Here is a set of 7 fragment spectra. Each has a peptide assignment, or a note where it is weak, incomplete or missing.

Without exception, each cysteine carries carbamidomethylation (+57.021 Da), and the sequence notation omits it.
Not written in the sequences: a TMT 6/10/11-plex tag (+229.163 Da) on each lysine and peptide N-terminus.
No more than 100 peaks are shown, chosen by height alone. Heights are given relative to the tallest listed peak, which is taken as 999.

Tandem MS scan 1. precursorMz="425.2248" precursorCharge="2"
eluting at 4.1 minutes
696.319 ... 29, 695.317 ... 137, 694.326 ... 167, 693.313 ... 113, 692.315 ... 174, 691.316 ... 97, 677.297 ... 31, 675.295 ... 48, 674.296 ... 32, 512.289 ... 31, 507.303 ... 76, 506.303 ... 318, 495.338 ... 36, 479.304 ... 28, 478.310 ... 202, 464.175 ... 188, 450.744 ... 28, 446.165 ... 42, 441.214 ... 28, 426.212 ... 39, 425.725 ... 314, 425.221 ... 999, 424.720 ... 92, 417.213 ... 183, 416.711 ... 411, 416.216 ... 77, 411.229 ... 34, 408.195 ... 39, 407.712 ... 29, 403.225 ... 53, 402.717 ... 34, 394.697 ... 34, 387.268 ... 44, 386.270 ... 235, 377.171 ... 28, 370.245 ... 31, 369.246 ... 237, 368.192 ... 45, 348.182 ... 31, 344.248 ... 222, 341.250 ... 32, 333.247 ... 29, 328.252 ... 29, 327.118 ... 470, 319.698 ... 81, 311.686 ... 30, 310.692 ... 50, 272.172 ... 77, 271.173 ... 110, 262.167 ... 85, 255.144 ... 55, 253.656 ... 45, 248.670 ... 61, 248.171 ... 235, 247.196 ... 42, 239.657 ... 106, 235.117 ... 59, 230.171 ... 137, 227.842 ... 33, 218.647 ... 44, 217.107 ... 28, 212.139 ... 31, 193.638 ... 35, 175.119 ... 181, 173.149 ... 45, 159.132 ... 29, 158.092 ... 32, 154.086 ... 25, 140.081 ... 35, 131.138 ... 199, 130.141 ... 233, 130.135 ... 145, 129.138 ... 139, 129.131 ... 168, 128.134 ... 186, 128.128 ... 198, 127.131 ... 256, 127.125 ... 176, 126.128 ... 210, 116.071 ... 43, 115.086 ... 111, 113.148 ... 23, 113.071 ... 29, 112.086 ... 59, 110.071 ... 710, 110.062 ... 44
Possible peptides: unknown
Measured neutral mass: 848.435 Da

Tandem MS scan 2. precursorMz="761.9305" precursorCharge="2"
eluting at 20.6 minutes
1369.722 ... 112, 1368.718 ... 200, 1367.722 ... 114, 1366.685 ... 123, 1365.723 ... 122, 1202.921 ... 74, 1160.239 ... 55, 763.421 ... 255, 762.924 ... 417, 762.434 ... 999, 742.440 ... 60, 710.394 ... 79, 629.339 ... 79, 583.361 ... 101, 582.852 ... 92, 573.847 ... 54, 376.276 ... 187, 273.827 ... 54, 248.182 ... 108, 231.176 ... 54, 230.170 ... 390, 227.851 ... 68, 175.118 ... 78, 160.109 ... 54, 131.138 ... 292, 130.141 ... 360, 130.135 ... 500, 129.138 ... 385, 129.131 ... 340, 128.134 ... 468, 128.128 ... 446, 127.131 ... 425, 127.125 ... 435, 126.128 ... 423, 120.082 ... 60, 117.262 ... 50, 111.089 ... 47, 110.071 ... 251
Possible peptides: unidentified
Measured neutral mass: 1521.846 Da

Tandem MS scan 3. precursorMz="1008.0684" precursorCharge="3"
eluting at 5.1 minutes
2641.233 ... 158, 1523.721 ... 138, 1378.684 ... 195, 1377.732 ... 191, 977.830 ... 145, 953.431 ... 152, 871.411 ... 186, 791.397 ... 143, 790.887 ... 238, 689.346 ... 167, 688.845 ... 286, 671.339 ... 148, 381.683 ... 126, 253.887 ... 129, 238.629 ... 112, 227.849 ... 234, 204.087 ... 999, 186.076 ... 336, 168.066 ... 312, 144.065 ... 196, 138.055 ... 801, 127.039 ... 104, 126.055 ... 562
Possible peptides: unidentified
Measured neutral mass: 3021.183 Da

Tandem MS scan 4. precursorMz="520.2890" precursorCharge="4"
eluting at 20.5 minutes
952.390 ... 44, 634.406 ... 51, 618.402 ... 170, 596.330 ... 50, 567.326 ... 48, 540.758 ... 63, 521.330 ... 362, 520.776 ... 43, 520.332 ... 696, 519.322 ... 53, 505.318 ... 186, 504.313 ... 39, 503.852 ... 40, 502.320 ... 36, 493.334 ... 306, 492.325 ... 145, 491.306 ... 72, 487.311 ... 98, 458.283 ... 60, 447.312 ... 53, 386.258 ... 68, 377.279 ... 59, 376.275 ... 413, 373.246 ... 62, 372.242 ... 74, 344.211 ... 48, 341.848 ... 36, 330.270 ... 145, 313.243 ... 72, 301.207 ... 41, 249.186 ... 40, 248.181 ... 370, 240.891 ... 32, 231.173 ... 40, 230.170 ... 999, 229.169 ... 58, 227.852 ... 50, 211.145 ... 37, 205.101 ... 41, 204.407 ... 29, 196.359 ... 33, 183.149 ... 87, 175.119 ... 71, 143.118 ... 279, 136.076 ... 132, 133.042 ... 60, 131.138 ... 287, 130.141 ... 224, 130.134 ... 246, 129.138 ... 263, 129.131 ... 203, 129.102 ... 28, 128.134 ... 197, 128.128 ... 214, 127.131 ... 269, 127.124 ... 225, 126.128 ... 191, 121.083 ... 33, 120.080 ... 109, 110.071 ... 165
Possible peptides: no reliable match
Measured neutral mass: 2077.127 Da

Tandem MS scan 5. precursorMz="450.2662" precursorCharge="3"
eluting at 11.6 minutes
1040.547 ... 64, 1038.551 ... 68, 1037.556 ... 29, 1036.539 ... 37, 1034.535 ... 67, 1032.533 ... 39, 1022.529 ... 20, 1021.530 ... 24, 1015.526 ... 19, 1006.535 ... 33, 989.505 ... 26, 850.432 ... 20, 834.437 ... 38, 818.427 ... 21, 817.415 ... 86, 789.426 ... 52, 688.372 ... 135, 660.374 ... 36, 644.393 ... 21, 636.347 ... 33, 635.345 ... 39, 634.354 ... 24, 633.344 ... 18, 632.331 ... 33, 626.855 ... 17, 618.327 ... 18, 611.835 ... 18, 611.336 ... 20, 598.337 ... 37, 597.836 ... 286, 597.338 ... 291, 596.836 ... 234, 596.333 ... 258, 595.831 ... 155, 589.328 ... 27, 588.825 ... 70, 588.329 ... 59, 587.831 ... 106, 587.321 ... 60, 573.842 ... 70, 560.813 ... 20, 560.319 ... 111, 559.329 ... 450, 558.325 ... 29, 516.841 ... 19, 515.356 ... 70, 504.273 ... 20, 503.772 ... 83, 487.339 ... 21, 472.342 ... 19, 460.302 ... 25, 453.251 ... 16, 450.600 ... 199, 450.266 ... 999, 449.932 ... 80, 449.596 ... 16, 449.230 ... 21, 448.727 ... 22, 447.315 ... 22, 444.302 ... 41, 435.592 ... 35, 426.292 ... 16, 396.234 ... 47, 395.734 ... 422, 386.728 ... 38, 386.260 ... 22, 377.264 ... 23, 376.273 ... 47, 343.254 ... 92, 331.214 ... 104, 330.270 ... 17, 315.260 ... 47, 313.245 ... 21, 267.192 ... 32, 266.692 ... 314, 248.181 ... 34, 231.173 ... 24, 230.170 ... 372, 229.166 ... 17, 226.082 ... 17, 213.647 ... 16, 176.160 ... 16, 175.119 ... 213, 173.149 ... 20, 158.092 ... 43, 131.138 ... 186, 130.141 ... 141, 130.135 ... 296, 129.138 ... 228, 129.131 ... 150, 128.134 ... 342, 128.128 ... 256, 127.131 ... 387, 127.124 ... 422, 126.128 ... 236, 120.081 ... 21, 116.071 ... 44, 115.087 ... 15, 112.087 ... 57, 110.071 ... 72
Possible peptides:
#1 LSEEERK, doubtful, 25%
#2 ISEEERK, doubtful, 25%
#3 something unlisted, tentative, 50%
Measured neutral mass: 1347.777 Da
Fragment annotation (best match):
ion	m/z
imm. R-NH3	112.087
reporter ion	126.128
reporter ion	127.124
reporter ion	127.131
reporter ion	128.128
reporter ion	128.134
reporter ion	129.131
reporter ion	129.138
reporter ion	130.135
reporter ion	130.141
reporter ion	131.138
whole tag	230.170
whole tag 13C	231.173
y2 2+	266.692
y2 2+ 13C	267.192
a1	315.260
y3 2+	331.214
b1	343.254
y1	376.273
y4-H2O 2+	386.728
y4 2+	395.734
y4 2+ 13C	396.234
parent 3+	450.266
parent 3+ 13C	450.600
y6 2+	503.772
y6 2+ 13C	504.273
b3	559.329
y3-NH3	644.393
a4	660.374
b4	688.372
b5	817.415
y6-NH3	989.505
y6	1006.535

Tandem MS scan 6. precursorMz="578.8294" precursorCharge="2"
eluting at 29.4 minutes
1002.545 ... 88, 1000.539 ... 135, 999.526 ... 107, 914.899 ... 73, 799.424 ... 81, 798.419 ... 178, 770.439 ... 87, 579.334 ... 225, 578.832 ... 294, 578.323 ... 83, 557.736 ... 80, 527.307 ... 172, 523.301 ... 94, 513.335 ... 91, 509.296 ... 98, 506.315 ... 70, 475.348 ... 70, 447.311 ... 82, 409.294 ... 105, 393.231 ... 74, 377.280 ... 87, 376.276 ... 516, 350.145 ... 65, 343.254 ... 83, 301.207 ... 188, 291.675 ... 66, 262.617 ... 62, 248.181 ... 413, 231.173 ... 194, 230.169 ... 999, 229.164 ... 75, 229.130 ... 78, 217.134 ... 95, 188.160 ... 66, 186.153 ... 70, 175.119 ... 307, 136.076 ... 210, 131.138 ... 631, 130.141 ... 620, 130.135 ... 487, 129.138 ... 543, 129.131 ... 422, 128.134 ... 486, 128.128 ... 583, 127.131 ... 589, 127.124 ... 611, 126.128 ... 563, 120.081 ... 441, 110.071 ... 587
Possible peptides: not identified
Measured neutral mass: 1155.644 Da

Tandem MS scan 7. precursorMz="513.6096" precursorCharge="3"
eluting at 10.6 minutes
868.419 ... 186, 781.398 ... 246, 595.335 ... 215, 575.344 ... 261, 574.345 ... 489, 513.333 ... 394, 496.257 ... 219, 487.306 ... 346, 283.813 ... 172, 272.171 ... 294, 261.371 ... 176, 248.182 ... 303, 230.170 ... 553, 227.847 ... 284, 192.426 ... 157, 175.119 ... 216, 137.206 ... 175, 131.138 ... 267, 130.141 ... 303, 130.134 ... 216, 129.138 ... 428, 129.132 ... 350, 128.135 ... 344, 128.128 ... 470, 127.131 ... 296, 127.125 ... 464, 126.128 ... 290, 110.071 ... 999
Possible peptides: unknown
Measured neutral mass: 1537.807 Da

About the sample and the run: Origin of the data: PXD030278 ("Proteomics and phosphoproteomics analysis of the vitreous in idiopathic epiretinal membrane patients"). Biological source: Homo sapiens. Recorded for this sample: material: vitreous humor. Proteolytic enzyme: trypsin. Acquired on Orbitrap Exploris 480 with HCD.